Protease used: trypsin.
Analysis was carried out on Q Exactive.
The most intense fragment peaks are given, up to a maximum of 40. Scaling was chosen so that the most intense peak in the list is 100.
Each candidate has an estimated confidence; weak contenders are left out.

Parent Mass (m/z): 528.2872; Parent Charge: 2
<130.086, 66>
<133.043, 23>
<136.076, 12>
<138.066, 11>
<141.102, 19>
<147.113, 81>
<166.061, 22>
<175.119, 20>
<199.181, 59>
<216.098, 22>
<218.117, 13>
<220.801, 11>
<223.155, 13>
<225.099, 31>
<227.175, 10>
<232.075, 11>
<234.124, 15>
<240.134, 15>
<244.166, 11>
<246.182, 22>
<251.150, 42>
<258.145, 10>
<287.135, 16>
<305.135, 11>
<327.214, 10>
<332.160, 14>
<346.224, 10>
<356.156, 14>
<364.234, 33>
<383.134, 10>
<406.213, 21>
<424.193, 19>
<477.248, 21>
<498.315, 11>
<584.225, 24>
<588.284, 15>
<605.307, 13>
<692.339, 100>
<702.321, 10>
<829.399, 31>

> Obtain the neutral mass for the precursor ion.
From (m/z − 1.00728) × 2 we get 1054.560 Da.

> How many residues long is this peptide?
Peptide length = 9 residues.

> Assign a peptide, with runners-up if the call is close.
HLLDAC[Carbamidomethyl]KAK
Assignment confidence: 85%
Runners-up: anything else, probability 15%

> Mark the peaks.
- 130.086: y1-NH3
- 133.043: imm C(cam)
- 147.113: y1
- 223.155: a2
- 240.134: b4++
- 251.150: b2
- 346.224: b3-H2O
- 364.234: b3
- 692.339: y6

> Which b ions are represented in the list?
b2, b3 and b4.

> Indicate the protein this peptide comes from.
Ankyrin repeat domain 34C (ANKRD34C, F6R3L8), residues 137 to 145.

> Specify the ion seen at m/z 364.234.
Ion: b3. m/z: 364.234. Corresponds to the first 3 residues (HLL), charge 1+.